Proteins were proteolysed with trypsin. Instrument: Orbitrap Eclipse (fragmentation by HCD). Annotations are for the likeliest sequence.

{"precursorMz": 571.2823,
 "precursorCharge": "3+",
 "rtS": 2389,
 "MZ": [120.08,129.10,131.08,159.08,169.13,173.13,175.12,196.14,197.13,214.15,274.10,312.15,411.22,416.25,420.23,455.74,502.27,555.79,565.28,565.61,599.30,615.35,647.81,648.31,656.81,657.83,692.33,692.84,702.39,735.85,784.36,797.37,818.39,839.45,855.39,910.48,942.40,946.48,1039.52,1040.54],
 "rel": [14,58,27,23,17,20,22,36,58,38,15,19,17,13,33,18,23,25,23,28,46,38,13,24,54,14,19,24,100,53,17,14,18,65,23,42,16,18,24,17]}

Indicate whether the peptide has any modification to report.
No, there is none to report.

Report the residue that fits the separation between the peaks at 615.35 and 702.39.
The gap comes to 87.04. The residue that fits is serine (S), residue mass 87.03.

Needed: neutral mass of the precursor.
1710.825 Da, the result of (m/z minus 1.00728) times 3.

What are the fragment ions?
- 175.12: y1
- 502.27: y4
- 615.35: y5
- 702.39: y6
- 839.45: y7
- 420.23: y7^2+
- 910.48: y8
- 455.74: y8^2+
- 1039.52: y9
- 555.79: y10^2+
- 599.30: y11^2+
- 656.81: y12^2+
- 692.33: y13^2+
- 735.85: y14^2+
- 411.22: y7-H2O^2+
- 647.81: y12-H2O^2+
- 648.31: y12-NH3^2+
- 312.15: b3-NH3
- 855.39: b9-H2O
- 214.15: a2
- 565.28: parent-H2O^3+
- 131.08: SA-CO internal
- 159.08: SA internal
- 274.10: SAD internal
- 565.61: parent-H2O^3+ isotope
- 692.84: y13^2+ isotope

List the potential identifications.
QLSADSAEAHSLNVNR
Chance of being right: 0.99

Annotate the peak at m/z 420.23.
m/z 420.23 represents y7^2+, namely the last 7 residues (HSLNVNR), charge 2+.